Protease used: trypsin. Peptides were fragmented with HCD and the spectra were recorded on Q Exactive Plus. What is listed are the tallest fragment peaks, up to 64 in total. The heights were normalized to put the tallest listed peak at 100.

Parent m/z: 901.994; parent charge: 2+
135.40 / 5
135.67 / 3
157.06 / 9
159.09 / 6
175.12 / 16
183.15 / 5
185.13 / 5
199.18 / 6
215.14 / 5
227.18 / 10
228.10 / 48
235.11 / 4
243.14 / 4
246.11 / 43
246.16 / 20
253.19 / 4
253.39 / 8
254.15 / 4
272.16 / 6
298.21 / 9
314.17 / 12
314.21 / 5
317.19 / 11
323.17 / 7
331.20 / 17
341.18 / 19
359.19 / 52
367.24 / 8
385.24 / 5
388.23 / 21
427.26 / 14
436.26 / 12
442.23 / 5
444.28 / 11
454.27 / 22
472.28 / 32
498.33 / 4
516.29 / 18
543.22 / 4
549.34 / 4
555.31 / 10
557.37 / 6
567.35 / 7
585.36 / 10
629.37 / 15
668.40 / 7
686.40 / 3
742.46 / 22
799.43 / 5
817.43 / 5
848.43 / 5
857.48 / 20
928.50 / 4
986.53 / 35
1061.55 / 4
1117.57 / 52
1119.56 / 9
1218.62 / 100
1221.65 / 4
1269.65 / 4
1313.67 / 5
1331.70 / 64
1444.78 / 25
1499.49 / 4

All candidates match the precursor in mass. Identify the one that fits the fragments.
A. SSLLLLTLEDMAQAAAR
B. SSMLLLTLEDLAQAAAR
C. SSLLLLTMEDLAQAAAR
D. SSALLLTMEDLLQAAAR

D fits best. The counts of b and y ions that match are 5 for A, 5 for B, 5 for C and 17 for D.

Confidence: 0.99
Peak labels:
ion	m/z
b2-H2O	157.06
y1	175.12
AL internal	185.13
LL-CO internal	199.18
LT internal	215.14
LL internal	227.18
b3-H2O	228.10
b3	246.11
y2	246.16
SAL-H2O internal	254.15
SAL internal	272.16
ALL internal	298.21
y3	317.19
a4	331.20
b4-H2O	341.18
b4	359.19
SALL internal	385.24
y4	388.23
a5	444.28
b5-H2O	454.27
b5	472.28
y5	516.29
a6	557.37
b6-H2O	567.35
b6	585.36
y6	629.37
b7-H2O	668.40
y7	742.46
y8	857.48
y9	986.53
y10	1117.57
y11	1218.62
y12	1331.70
y13	1444.78